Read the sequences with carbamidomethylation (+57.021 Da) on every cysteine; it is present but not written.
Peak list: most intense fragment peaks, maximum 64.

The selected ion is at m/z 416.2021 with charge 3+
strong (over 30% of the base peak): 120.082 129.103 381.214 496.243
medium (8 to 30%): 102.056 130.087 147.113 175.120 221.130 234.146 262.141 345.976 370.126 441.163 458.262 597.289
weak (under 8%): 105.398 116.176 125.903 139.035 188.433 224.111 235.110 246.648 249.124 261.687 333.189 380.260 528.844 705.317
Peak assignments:
ion	m/z
y1 +K	147.113
y2 +S	234.146
y3 +F	381.214
y4 +D	496.243
y5 +T	597.289
y1-H2O	129.103
y1-NH3	130.087
E immonium	102.056
F immonium	120.082
Peptide: KTFEGSTDFSK
Chance of being right: 99%
Modifications: none; Matched intensity: 60%; Precursor neutral mass: 1245.584 Da; Residues the ladder does not order: K1-S6

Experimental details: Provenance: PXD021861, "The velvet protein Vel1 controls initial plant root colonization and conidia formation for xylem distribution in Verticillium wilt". Derived from Verticillium dahliae JR2. Proteolysis: trypsin. The mass spectrometer used for acquisition was Q Exactive HF. Fragment m/z values are singly charged equivalents where a charge could be assigned, and as recorded otherwise.